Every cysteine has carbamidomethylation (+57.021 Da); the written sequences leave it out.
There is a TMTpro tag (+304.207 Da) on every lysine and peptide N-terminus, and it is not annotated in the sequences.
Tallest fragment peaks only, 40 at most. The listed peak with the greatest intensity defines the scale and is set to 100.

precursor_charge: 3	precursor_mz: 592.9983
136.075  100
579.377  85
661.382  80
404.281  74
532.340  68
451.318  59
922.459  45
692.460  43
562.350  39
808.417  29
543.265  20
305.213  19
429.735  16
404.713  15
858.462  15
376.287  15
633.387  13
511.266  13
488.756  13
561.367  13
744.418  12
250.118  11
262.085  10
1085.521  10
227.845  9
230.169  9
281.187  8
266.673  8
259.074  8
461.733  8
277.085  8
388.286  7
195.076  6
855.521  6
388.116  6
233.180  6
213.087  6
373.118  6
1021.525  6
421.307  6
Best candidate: VQEM(+15.99)NYIQK (confidence 0.99)
Mods: oxidation on M4
Chemical formula: C66[13C]14H131N15[15N]4O23S
Theoretical neutral mass: 1775.9737 Da
Error: -0.4 ppm
Matched intensity: 81%
Bonds covered: 8 of 8
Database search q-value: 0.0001
Residues whose order the peaks leave open: none
Interpreted peaks: {"y1": 451.32, "y2": 579.38, "y3": 692.46, "y4": 855.52, "b1": 404.28, "b2": 532.34, "b3": 661.38, "b4": 808.42, "b5": 922.46, "b6": 1085.52, "y2-H2O": 561.37, "y2-NH3": 562.35, "b4-CH4SO": 744.42, "b5-CH4SO": 858.46, "b6-CH4SO": 1021.53, "a1": 376.29, "a3": 633.39, "EM(+15.99)-H2O internal": 259.07, "M(+15.99)N internal": 262.09, "EM(+15.99) internal": 277.09, "immonium Y": 136.08, "whole tag": 305.21}

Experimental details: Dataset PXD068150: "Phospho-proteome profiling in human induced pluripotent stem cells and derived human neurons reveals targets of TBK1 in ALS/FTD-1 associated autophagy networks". Biological source: Homo sapiens. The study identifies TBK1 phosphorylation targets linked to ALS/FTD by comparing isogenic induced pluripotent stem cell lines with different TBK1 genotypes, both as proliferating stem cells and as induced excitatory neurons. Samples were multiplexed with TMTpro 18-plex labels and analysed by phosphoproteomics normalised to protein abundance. Cell pellets lysed in guanidine HCl, reduced, alkylated, LysC/trypsin digested, TMTpro 18-plex labelled and pooled; TiO2 phosphopeptide enrichment with flow-through kept; high-pH reversed-phase fractionation; Orbitrap LC-MS/MS with HCD MS2. Sample details: method: TMTpro 18-plex, Orbitrap HCD MS2. Enzymatic digestion was performed using trypsin. Fragmentation = HCD.